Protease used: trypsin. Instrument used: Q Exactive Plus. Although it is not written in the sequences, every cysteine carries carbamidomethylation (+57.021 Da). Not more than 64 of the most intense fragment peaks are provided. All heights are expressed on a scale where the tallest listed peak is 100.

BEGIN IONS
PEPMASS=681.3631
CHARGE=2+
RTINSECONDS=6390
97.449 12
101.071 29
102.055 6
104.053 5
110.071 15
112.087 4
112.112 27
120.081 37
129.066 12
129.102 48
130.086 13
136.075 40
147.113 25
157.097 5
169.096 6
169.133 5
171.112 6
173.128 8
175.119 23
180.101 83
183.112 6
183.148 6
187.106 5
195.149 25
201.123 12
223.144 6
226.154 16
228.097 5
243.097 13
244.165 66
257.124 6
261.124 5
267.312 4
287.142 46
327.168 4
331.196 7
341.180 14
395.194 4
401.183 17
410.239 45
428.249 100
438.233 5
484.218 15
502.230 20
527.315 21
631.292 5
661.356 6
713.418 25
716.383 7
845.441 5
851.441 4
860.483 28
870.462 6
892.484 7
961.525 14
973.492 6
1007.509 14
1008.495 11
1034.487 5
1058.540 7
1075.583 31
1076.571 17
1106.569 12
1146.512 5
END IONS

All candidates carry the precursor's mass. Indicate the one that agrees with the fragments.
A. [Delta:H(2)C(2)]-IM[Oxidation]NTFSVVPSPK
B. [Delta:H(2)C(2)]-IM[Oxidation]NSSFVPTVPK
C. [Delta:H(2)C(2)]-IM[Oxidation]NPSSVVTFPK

A fits best. b and y ions matched: 12 for A, 6 for B and 6 for C.

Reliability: highly likely
Peak labels:
* 147.113 = y1
* 244.165 = y2
* 331.196 = y3
* 428.249 = y4
* 527.315 = y5
* 713.418 = y7
* 860.483 = y8
* 961.525 = y9
* 1075.583 = y10
* 287.142 = b2
* 401.183 = b3
* 502.230 = b4
* 129.102 = y1-18
* 130.086 = y1-17
* 226.154 = y2-18
* 410.239 = y4-18
* 1058.540 = y10-17
* 223.144 = b2-64
* 438.233 = b4-64
* 484.218 = b4-18
* 631.292 = b5-18
* 112.112 = a1
* 169.096 = SV-18 internal
* 187.106 = SV internal
* 104.053 = imm. M
* 120.081 = imm. F